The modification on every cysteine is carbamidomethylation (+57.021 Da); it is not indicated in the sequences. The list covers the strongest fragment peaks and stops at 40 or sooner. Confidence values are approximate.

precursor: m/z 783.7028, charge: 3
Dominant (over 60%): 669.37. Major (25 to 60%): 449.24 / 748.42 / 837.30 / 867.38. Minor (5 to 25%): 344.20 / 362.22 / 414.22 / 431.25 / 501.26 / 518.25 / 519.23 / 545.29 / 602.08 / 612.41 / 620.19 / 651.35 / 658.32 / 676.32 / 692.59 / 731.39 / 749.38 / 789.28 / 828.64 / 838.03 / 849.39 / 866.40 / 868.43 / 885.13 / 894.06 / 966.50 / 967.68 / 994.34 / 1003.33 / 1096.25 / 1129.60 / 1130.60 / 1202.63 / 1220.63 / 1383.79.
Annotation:
  362.22 y4
  449.24 y5 +S
  612.41 y6 +Y
  669.37 y7 +G
  867.38 y9 +TN[Ammonia-loss]
  966.50 y10 +V
  1129.60 y11 +Y
  837.30 y16++
  894.06 y17++ +I
  967.68 y18++ +F
  1003.33 y19++ +A
  1096.25 y21++ +GE
  676.32 b7
  1220.63 b12
  1383.79 b13 +Y
  344.20 y4-H2O
  431.25 y5-H2O
  651.35 y7-H2O
  748.42 y8-H2O
  849.39 y9-H2O
  828.64 y16-H2O++
  885.13 y17-H2O++
  658.32 b7-H2O
  1202.63 b12-H2O
  602.08 b12-H2O++
  545.29 b6-H2O or b11-H2O++
  994.34 b19++ or y19-H2O++
  868.43 y9 isotope
  1130.60 y11 isotope
Rank 1: SAGEAFIICGTLYVTN[Ammonia-loss]GYSGGTK (0.75)
Measured neutral mass: 2348.087 Da

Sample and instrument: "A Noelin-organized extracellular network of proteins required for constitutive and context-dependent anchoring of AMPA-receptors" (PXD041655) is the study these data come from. The study's record names Mus musculus and Rattus norvegicus. The sample: method: Orbitrap Elite, nanoLC-MS/MS, CID top-10, positive; genotype: wild type; treatment: affinity purification with anti-His-tag antibody. Protein digestion was performed with trypsin. The experiment used CID for fragmentation. Fragment tolerance: 0.5 m/z.